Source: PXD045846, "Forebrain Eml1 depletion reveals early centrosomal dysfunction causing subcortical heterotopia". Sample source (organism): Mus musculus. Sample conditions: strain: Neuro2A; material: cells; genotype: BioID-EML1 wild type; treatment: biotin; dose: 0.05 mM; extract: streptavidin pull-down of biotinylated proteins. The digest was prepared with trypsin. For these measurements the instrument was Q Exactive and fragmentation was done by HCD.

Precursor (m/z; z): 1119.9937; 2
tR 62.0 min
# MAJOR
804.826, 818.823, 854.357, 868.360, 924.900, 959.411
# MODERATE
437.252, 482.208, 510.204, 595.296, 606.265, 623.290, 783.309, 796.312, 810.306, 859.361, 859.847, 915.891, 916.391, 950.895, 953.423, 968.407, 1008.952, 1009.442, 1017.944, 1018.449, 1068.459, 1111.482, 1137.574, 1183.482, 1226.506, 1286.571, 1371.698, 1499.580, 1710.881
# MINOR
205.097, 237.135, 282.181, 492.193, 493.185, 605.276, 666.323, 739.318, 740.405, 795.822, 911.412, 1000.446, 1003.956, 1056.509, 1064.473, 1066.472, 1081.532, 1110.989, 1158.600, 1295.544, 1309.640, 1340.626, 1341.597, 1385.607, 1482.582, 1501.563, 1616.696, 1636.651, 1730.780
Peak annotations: 205.10 y1, 237.14 int. HV, 437.25 int. HVLS, 482.21 a6, 492.19 b6-H2O, 493.19 b6-NH3, 510.20 b6, 595.30 a7, 605.28 b7-H2O, 606.27 b7-NH3, 623.29 b7, 740.41 y6, 783.31 b8, 810.31 b16-NH3(2+), 818.82 b16(2+), 854.36 b9, 859.36 b17-H2O(2+), 859.85 b17-NH3(2+), 868.36 b17(2+), 915.89 b18-H2O(2+), 916.39 b18-NH3(2+), 924.90 b18(2+), 953.42 b10, 959.41 b19-H2O(2+), 968.41 b19(2+), 1008.95 b20-H2O(2+), 1009.44 b20-NH3(2+), 1017.94 b20(2+), 1018.45 b20(2+)+i, 1056.51 y9, 1068.46 b11, 1110.99 precursor-H2O(2+), 1111.48 precursor-NH3(2+), 1183.48 b12, 1286.57 y11, 1499.58 b15, 1616.70 y14, 1636.65 b16
ID: SNGGGHLC[Carbamidomethyl]AVDDSNDHVLSVW 99%
Elemental formula: C93H139N29O34S
Calculated monoisotopic mass: 2237.9760 Da
Precursor error: -1.4 ppm
Matched intensity: 78%
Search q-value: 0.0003
Source protein: Echinoderm microtubule-associated protein-like 1 (Eml1, Q05BC3)
Residues the ladder does not order: S1-H6, S13-D15